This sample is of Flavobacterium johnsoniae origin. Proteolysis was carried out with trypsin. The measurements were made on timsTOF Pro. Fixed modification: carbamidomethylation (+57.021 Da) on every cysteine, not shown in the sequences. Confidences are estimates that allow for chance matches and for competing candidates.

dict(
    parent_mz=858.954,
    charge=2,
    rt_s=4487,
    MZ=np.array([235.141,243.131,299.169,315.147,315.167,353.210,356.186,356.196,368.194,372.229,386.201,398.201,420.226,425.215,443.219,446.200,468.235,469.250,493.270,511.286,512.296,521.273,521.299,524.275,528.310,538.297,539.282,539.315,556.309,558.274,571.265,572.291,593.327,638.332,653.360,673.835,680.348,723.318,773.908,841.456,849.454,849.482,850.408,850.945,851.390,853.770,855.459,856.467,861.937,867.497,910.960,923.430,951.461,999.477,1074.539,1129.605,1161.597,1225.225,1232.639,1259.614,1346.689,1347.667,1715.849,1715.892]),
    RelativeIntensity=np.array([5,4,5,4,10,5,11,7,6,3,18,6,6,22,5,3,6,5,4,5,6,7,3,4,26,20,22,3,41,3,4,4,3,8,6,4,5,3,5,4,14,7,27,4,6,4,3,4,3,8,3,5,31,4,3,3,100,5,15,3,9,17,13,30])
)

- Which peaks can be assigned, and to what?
  315.167: int(SIN)
386.201: int(SINA)
420.226: y3
524.275: int(PLTPD)
538.297: b6-H2O
539.282: b6-NH3
556.309: b6
572.291: y10-H2O²⁺
638.332: y5
653.360: b7
673.835: y12²⁺
773.908: y14²⁺
849.482: b9-H2O
850.408: y7
867.497: b9
951.461: y8
1161.597: y10
1232.639: y11
1346.689: y12

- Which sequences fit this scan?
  {"GISINAPLTPDFAICK": "confident, 99%"}